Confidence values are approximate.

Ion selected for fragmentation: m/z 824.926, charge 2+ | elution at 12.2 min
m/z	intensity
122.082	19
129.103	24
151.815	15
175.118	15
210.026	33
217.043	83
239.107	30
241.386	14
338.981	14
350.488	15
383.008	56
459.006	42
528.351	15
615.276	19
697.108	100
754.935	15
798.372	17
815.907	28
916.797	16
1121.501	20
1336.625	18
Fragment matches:
y1+: 175.118
b5+: 528.351
p-H2O++: 815.907
y10+: 1121.501
y12+: 1336.625
Sequences that fit:
1) KALSKQEMQSAGSQR - uncertain

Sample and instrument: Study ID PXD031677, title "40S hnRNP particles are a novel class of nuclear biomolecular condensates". Taxon: Homo sapiens. Digestion protease: trypsin.